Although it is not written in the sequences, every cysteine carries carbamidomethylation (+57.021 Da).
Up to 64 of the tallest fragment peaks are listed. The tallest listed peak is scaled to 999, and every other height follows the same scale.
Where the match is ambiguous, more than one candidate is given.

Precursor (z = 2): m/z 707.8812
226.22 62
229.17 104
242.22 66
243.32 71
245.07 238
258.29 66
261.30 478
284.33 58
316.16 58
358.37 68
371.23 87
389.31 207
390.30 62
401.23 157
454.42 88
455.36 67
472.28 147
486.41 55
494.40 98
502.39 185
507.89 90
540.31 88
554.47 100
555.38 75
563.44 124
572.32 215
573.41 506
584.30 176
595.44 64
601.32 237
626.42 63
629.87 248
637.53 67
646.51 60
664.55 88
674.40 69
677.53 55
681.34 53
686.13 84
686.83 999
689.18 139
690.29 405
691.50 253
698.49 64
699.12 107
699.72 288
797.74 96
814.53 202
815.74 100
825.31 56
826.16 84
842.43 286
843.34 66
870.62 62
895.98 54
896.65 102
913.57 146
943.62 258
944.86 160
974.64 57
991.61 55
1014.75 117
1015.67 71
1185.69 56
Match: [Carbamyl]-LDEAEQLALKGGK (tentative, 45%); alternatively [Carbamyl]-LDEAEQIALKGGK (tentative, 45%)
The sequence fits with Ile and with Leu.
Observed mass: 1413.748 Da
Labelled peaks (best match): y3+ 261.30, y4-H2O+ 371.23, y4+ 389.31, y4+ iso1 390.30, b3+ 401.23, b4+ 472.28, y5+ 502.39, y10++ 507.89, y11++ 572.32, y6+ 573.41, b5-NH3+ 584.30, b5+ 601.32, y12++ 629.87, p-H2O++ 699.12, y8+ 814.53, b7+ 842.43, b7+ iso1 843.34, b8+ 913.57, y9+ 943.62, y10+ 1014.75, y10+ iso1 1015.67

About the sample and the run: Biological source: Mus musculus. Digestion: trypsin. The peptide ions were fragmented by CID; the mass spectrometer was LTQ Orbitrap Elite. Fragment m/z values are accurate only to about 0.5.